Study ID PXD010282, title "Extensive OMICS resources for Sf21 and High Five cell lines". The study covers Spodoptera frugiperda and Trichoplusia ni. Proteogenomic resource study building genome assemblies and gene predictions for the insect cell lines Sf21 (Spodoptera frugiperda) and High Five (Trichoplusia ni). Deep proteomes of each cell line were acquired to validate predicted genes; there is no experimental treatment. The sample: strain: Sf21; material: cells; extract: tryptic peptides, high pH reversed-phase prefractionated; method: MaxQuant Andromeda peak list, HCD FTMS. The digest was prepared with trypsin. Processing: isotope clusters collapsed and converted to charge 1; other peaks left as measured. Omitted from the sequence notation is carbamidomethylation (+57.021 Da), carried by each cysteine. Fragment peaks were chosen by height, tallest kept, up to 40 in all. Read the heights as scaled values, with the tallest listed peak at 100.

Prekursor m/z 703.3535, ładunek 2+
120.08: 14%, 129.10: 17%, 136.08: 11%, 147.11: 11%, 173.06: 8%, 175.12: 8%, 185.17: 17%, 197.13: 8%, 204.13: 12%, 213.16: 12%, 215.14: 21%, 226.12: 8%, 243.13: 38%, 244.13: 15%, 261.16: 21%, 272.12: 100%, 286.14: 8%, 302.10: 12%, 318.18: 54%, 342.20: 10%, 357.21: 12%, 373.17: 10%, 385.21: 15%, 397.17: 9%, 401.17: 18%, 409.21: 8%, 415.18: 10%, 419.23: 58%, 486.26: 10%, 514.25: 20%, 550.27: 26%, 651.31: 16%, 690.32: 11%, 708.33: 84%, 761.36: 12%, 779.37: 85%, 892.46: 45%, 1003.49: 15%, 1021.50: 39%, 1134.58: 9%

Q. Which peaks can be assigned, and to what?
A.
mz,ion
147.11,y1+
204.13,y2+
261.16,y3+
318.18,y4+
419.23,y5+
550.27,y6+
651.31,y7+
708.33,y8+
779.37,y9+
892.46,y10+
1021.50,y11+
1134.58,y12+
173.06,b2+
272.12,b3+
385.21,b4+
514.25,b5+
129.10,y1-H2O+
690.32,y8-H2O+
761.36,y9-H2O+
1003.49,y11-H2O+
244.13,a3+
357.21,a4+
185.17,int VI-CO
213.16,int VI
215.14,int IE-CO
243.13,int IE
342.20,int VIE

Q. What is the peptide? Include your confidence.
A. GDVIEIAGTMTGGGK (0.99)

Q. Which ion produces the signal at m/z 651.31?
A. m/z 651.31 is assigned as y7+, that is, the last 7 residues (TMTGGGK), charge 1+.